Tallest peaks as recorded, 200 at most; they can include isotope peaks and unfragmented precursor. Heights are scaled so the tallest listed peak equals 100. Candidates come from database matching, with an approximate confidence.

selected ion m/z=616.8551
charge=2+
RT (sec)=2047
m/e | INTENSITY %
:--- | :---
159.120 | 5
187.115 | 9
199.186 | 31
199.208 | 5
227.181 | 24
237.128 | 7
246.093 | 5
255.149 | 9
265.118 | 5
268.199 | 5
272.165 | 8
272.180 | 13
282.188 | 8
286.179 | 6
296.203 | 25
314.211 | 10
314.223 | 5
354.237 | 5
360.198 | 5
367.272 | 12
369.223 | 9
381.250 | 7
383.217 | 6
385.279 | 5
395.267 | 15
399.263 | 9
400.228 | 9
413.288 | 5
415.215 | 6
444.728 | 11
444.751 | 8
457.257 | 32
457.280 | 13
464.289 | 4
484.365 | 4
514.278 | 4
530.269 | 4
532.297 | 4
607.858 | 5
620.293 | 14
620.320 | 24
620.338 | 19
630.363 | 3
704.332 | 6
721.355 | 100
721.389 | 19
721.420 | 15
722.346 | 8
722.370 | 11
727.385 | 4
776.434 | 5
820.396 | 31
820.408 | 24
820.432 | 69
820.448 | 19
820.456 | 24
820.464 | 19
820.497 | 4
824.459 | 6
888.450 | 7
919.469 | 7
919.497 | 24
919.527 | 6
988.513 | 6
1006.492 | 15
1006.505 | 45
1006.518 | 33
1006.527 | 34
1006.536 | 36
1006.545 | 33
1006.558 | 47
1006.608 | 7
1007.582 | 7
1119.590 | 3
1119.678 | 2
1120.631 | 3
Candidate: LLSVVTYGQPR (almost certain, 99%)
Precursor mass error: +2.6 ppm | Share of listed intensity explained: 44% | Bonds covered: 9 of 10 | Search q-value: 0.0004 | Observed mass: 1231.696 Da | Order not fixed by the main ion series: P10-R11
Assigned peaks: 272.165 [y_2] | 400.228 [y_3] | 457.257 [y_4] | 620.320 [y_5] | 721.355 [y_6] | 820.432 [y_7] | 919.497 [y_8] | 1006.527 [y_9] | 1119.590 [y_10] | 227.181 [b_2] | 314.211 [b_3] | 413.288 [b_4] | 776.434 [b_7] | 255.149 [y_2-NH3] | 383.217 [y_3-NH3] | 704.332 [y_6-NH3] | 988.513 [y_9-H2O] | 296.203 [b_3-H2O] | 395.267 [b_4-H2O] | 199.186 [a_2] | 385.279 [a_4] | 607.858 [precursor-H2O 2+] | 265.118 [int(TY)] | 286.179 [int(SVV)] | 399.263 [int(LSVV)] | 722.346 [y_6 isotope]

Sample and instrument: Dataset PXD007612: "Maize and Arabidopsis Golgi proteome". The study covers Arabidopsis thaliana and Zea mays. The protein sample was treated with trypsin for digestion. Instrument for these spectra: TripleTOF 5600.